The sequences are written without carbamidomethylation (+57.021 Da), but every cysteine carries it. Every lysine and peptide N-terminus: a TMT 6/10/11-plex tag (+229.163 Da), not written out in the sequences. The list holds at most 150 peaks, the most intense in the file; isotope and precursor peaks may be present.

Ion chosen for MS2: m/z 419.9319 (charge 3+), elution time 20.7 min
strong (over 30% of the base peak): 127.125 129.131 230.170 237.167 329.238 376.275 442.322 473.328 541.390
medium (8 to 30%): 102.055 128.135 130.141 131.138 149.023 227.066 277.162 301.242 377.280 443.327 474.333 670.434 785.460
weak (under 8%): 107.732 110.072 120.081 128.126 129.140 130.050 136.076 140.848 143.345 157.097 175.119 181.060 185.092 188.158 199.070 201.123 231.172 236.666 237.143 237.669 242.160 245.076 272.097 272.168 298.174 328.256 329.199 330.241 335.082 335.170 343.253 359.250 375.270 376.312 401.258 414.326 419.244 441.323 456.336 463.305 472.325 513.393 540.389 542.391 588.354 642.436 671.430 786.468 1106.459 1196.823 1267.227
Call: VLVEDPK (prob. 0.99)
PTMs: only the fixed ones; Chemical formula: C52[13C]8H102N10[15N]2O16; Monoisotopic mass: 1256.7746 Da; Precursor error: -0.6 ppm; Explained intensity: 86%; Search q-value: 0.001; Protein: Integrin beta (ITGB4, A0A8V1AQ72); Protein positions: 1282-1288; Taxon: Gallus gallus; Observed mass: 1256.774 Da; Order taken from the database: none
Fragment matches:
m/z 376.275: y1
m/z 473.328: y2
m/z 237.167: y2++
m/z 588.354: y3
m/z 329.238: b1
m/z 442.322: b2
m/z 541.390: b3
m/z 670.434: b4
m/z 785.460: b5
m/z 359.250: y1-NH3
m/z 301.242: a1
m/z 414.326: a2
m/z 513.393: a3
m/z 642.436: a4
m/z 227.066: int. ED-H2O
m/z 245.076: int. ED
m/z 102.055: immonium E
m/z 230.170: tag ion
m/z 127.125: reporter ion
m/z 128.126: reporter ion
m/z 128.135: reporter ion
m/z 129.131: reporter ion
m/z 129.140: reporter ion
m/z 130.141: reporter ion
m/z 131.138: reporter ion
m/z 231.172: tag ion 13C
m/z 237.669: y2++ 13C
m/z 330.241: b1 13C
m/z 377.280: y1 13C
m/z 443.327: b2 13C
m/z 474.333: y2 13C
m/z 542.391: b3 13C
m/z 786.468: b5 13C

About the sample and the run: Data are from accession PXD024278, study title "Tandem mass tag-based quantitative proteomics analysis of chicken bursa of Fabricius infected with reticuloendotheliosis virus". The sample under study is from Gallus gallus. Conditions of this sample: strain: specific-pathogen-free chicken; material: bursa of Fabricius; fraction: 8. Cleaved with trypsin. The instrument was Q Exactive Plus, and the fragmentation method was HCD.